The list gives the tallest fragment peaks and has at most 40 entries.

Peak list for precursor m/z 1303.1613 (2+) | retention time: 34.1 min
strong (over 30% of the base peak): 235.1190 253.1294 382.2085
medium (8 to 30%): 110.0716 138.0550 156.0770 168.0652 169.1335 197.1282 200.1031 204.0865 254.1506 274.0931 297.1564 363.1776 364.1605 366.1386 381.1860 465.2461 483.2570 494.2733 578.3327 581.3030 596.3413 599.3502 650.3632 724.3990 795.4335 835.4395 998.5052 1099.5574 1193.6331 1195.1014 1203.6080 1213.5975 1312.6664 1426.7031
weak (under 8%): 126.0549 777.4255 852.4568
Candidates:
#1 AQPVGQTIQQQNVNTYGQGVLQPH (prob. 0.99)
Modified residues: none; Formula: C112H177N35O37; Calculated monoisotopic mass: 2604.3045 Da; Cleavages seen: 15 of 23; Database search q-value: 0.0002; From protein: cAMP-dependent protein kinase type 2 (TPK2, P06245); Protein's organism: Saccharomyces cerevisiae; Neutral mass: 2604.308 Da; Termini: one end was not made by the enzyme
Explained peaks: 110.0716 = imm(H) | 156.0770 = y1 | 169.1335 = internal-PV-CO | 197.1282 = internal-PV | 200.1031 = b2 | 235.1190 = y2-H2O | 253.1294 = y2 | 254.1506 = internal-PVG | 297.1564 = b3 | 363.1776 = y3-H2O | 364.1605 = y3-NH3 | 381.1860 = y3 | 382.2085 = internal-QPVG | 483.2570 = internal-PVGQT | 494.2733 = y4 | 581.3030 = b6 | 596.3413 = internal-PVGQTI | 650.3632 = y6 | 777.4255 = b8-H2O | 795.4335 = b8 | 835.4395 = y8 | 998.5052 = y9 | 1099.5574 = y10 | 1195.1014 = y22-NH3 2+ | 1203.6080 = y22 2+ | 1213.5975 = y11 | 1312.6664 = y12 | 1426.7031 = y13

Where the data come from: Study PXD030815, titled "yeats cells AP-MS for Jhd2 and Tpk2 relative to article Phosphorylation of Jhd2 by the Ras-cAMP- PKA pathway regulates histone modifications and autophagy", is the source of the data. Sample species: Saccharomyces cerevisiae. The sample: material: affinity-purified protein complexes from cell lysate; medium: YPD rich medium; time: grown to OD600 1.0; extract: anti-FLAG or IgG bead affinity purification, on-bead trypsin digest. The digesting enzyme was trypsin. The mass spectrometer used was Q Exactive HF, with HCD as the fragmentation method.